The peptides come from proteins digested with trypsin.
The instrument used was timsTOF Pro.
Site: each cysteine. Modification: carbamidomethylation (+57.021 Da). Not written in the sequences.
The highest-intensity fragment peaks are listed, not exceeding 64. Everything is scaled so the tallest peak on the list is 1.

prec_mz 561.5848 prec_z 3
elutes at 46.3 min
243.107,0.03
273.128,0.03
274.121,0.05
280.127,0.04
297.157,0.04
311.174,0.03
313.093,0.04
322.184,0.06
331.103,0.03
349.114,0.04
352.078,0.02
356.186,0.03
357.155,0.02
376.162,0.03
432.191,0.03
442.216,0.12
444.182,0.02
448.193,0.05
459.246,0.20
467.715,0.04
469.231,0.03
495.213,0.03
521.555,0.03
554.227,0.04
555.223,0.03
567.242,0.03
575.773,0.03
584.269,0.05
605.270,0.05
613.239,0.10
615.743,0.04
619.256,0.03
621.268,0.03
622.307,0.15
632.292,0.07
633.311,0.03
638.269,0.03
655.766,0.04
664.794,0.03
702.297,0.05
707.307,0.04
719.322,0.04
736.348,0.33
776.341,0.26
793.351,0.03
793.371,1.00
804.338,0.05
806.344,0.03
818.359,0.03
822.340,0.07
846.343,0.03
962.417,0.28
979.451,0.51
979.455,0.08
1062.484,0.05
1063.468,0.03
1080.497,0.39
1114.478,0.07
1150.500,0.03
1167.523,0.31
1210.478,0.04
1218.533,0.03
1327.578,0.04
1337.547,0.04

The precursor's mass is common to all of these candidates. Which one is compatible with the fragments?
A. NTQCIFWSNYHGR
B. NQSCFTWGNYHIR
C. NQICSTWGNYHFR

NQICSTWGNYHFR, listed as C. Matching the b and y ions to the spectrum gives 0 for A, 1 for B and 12 for C.

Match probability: 0.99
Fragment annotation: 243.107 (b2) | 274.121 (IC internal) | 322.184 (y2) | 331.103 (CST-18 internal) | 349.114 (CST internal) | 356.186 (b3) | 442.216 (y3-17) | 448.193 (YHF internal) | 459.246 (y3) | 584.269 (y9^2) | 622.307 (y4) | 655.766 (y10-17^2) | 719.322 (y5-17) | 736.348 (y5) | 776.341 (y6-17) | 793.371 (y6) | 962.417 (y7-17) | 979.455 (y7) | 1062.484 (y8-18) | 1063.468 (y8-17) | 1080.497 (y8) | 1150.500 (y9-17) | 1167.523 (y9) | 1327.578 (y10)